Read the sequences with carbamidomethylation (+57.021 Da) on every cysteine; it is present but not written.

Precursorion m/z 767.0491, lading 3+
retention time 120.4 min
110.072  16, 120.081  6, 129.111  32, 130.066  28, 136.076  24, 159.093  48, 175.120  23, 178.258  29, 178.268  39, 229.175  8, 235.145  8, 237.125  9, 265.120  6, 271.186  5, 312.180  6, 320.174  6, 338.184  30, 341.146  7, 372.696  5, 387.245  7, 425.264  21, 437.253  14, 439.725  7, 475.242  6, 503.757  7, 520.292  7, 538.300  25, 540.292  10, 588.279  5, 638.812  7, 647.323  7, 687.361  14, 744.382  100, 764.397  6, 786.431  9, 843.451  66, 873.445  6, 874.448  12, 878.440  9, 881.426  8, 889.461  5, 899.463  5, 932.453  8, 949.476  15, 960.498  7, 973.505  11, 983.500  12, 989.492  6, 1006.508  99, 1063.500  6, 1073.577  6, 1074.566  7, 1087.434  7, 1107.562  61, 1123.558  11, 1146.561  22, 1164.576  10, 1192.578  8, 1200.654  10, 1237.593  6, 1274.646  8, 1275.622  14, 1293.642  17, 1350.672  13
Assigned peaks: y1 175.120, y2 312.180, y3 425.264, y4 540.292, y5 687.361, y6 744.382, y6²⁺ 372.696, y7 843.451, y9 1107.562, y11 1350.672, y15²⁺ 881.426, b3 338.184, b4 437.253, b5 538.300, b7 764.397, b8 878.440, b8²⁺ 439.725, b9 949.476, b9²⁺ 475.242, b10 1006.508, b10²⁺ 503.757, b11 1192.578, b12²⁺ 647.323, y8-NH3 989.492, b3-H2O 320.174, b5-H2O 520.292, b9-NH3 932.453, b11-NH3²⁺ 588.279, b12-H2O 1275.622, b12-NH3²⁺ 638.812, int(TY-CO) 237.125, int(TY) 265.120, int(PEN) 341.146, H immonium 110.072, F immonium 120.081, Y immonium 136.076, W immonium 159.093
Candidates:
- VTHVTPENAGWTYVGFDLHR, 0.99
PTMs: none
Precursor mass error: +3.2 ppm
Share of listed intensity explained: 69%
Cleavages seen: 16 of 19
Protein's organism: Rhizobium etli
Stretches of unproven order: V1-H3, P6-E7

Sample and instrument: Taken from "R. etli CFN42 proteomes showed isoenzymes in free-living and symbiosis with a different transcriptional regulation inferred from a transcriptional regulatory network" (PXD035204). Sample: Rhizobium etli CFN 42. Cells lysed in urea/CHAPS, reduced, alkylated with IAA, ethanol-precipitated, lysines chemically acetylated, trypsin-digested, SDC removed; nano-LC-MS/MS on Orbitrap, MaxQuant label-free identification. Recorded for this sample: strain: CFN42; material: bacteroids from root nodules; setting: symbiosis with Phaseolus vulgaris; time: 18 days post-inoculation. Cleaved with trypsin. Instrument and fragmentation method: LTQ, HCD.